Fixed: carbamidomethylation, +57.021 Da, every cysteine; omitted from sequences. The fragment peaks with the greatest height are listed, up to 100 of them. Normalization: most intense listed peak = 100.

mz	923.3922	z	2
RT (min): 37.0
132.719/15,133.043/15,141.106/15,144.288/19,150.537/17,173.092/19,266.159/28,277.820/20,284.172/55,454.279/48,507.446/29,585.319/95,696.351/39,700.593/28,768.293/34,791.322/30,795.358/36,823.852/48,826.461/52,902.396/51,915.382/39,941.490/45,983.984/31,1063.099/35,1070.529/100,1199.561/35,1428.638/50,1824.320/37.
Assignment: AEGCDNEEDLQMGIHK
Posterior probability: 0.99
Not ruled out: none in contention
Mods: only the fixed ones
Theoretical neutral mass: 1844.7669 Da
Error: +1.6 ppm
Bond coverage: 8 of 15
Source protein: HMG box-containing protein 1 (HBP1, O60381)
Residues: 240-255
Measured neutral mass: 1844.770 Da
Fragment matches: 133.043 immonium C(cam), 173.092 a2, 266.159 y2-18, 284.172 y2, 454.279 y4, 585.319 y5, 696.351 y6-17, 826.461 y7, 941.490 y8, 1070.529 y9, 1199.561 y10, 1428.638 y12

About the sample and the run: Organism(s): Homo sapiens. Recorded for this sample: strain: LoVo. Protease: trypsin. Dissociation method: HCD.